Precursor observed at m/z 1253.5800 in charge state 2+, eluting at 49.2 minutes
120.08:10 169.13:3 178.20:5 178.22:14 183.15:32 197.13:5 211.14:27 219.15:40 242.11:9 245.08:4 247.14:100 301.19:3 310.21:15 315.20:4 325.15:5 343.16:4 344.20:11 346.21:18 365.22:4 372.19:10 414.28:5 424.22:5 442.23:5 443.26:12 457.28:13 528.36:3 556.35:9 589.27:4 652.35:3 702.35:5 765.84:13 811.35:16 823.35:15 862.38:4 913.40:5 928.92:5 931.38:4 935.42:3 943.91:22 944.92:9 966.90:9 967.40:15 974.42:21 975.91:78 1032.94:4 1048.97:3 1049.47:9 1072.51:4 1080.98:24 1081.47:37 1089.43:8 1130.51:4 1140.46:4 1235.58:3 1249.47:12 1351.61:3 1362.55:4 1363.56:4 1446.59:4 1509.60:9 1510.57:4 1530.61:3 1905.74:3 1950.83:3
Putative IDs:
  VFVPLPGSTVM[Oxidation]LC[Carbamidomethyl]DYKFDDESA (probable, 90%)
Error: +0.4 ppm
Backbone bonds with an ion: 10 of 21
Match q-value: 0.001
Observed mass: 2505.145 Da
Cleavage: one end was not made by the enzyme
Matched peaks:
811.35 y7
974.42 y8
1089.43 y9
1249.47 y10
1362.55 y11
1509.60 y12
1950.83 y17
975.91 y17(2+)
1080.98 y19(2+)
1130.51 y20(2+)
247.14 b2
346.21 b3
443.26 b4
556.35 b5
943.91 y17-CH4SO(2+)
966.90 y17-H2O(2+)
967.40 y17-NH3(2+)
1048.97 y19-CH4SO(2+)
219.15 a2
528.36 a5
169.13 int VP-CO
183.15 int PL-CO
197.13 int VP
211.14 int PL
242.11 int PGS
245.08 int DE
310.21 int VPL
343.16 int PGST
344.20 int FVP
365.22 int PLPG
442.23 int PGSTV
457.28 int FVPL
589.27 int PGSTVM[Oxidation]
120.08 F immonium
1081.47 y19(2+) M+1
1363.56 y11 M+1

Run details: The sample: run type: standard; material: synthetic tryptic peptide pool. The measurements used Orbitrap Fusion ETD as the mass spectrometer and HCD for fragmentation. The sample consists of synthetic peptides.